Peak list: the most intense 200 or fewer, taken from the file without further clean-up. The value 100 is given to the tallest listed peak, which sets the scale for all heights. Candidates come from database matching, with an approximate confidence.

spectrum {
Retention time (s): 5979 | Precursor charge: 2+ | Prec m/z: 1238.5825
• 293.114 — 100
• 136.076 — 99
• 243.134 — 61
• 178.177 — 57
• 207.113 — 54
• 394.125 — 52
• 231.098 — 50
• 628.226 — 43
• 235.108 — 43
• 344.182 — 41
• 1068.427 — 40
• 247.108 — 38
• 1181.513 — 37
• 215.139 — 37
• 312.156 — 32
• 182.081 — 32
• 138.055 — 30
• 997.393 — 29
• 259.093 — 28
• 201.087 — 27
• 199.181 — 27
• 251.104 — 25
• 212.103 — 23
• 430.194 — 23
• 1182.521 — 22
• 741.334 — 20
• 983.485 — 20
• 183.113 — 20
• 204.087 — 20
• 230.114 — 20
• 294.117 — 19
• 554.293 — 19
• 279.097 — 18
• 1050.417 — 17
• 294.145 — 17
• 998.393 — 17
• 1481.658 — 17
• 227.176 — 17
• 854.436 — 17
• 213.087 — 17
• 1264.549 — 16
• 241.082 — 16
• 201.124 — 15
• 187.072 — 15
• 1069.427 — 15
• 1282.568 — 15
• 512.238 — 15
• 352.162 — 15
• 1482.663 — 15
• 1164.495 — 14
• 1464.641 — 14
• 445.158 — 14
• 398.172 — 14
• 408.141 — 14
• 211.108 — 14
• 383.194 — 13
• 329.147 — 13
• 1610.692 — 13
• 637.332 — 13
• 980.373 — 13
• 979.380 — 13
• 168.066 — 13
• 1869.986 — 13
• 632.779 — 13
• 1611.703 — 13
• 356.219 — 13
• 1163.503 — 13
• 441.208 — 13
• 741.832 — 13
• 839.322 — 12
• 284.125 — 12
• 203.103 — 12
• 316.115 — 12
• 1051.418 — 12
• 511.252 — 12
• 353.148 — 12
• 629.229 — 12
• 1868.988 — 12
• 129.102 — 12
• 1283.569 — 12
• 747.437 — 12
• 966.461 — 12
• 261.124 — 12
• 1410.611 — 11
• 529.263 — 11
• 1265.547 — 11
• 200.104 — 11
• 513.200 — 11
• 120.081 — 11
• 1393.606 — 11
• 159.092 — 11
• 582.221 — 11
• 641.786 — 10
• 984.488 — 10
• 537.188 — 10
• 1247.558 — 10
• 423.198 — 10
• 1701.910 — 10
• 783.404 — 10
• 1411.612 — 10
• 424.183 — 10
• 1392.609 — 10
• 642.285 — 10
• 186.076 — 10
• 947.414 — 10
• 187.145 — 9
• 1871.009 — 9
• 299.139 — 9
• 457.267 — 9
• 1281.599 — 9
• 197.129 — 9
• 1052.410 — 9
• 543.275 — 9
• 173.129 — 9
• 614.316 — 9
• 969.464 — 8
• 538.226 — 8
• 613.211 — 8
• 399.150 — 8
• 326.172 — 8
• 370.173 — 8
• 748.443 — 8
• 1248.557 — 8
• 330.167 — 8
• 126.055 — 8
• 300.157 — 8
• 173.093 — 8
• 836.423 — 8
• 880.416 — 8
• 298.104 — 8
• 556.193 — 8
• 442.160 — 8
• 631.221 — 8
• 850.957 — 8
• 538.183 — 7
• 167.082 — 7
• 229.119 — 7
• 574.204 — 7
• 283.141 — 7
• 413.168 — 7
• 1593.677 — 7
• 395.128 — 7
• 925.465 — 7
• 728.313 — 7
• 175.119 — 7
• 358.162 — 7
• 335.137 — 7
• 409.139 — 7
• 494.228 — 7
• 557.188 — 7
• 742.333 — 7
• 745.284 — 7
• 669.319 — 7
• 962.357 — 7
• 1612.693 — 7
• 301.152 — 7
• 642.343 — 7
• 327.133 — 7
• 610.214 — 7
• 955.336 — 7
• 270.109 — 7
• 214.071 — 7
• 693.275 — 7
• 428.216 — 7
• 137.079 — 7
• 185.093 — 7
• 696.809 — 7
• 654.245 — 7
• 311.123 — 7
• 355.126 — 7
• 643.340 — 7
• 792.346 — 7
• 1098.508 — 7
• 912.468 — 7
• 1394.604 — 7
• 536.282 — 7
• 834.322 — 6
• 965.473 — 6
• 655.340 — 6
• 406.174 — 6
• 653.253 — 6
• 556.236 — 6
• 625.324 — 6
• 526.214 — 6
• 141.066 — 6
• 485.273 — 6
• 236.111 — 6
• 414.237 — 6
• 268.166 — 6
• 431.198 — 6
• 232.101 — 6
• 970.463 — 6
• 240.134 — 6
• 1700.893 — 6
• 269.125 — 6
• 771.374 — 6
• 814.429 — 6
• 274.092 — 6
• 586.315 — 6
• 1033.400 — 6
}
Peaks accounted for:
y1 182.081
y2 311.123
b2 235.108
b3 398.172
b4 513.200
b5 628.226
b7 839.322
b9 997.393
b10 1068.427
b11 1181.513
b12 1282.568
b13 1410.611
b14 1481.658
b15 1610.692
y2-H2O 293.114
b5-H2O 610.214
b9-H2O 979.380
b9-NH3 980.373
b10-H2O 1050.417
b11-H2O 1163.503
b11-NH3 1164.495
b12-H2O 1264.549
b13-H2O 1392.609
b14-NH3 1464.641
b15-NH3 1593.677
a2 207.113
a3 370.173
int GTA-H2O 212.103
int GTA 230.114
int PNG 269.125
int TQA-H2O 283.141
int AEV 300.157
int TQA 301.152
int EVT-H2O 312.156
int TEL-H2O 326.172
int DPN 327.133
int QAE 329.147
int EVT 330.167
int TEL 344.182
int ELI 356.219
int YDD 394.125
int ALTQ 414.237
int QAEV 428.216
int TQAE 430.194
int PNGTA 441.208
int YYD 442.160
int TELI 457.267
int PNGTAL 554.293
int YYDD 557.188
Y immonium 136.076
Y immonium 13C 137.079
b2 13C 236.111
y2-H2O 13C 294.117
int YDD 13C 395.128
int TQAE 13C 431.198
b5 13C 629.229
b9 13C 998.393
b10-H2O 13C 1051.418
b10 13C 1069.427
b11 13C 1182.521
b12-H2O 13C 1265.547
b12 13C 1283.569
b13-H2O 13C 1393.606
b13-H2O 13C2 1394.604
b13 13C 1411.612
b14 13C 1482.663
b15 13C 1611.703
b15 13C2 1612.693
Match: AYYDDPNGTALTQAEVTELIEY
Probability: 99%
Calculated mass: 2475.1329 Da
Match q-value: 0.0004
Termini: one end was not made by the enzyme
Order taken from the database: A1-Y2, P6-N7, G8-T9, V16-I20

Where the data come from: The digestion used trypsin. Peptides were fragmented with HCD and the spectra were recorded on Orbitrap Fusion Lumos.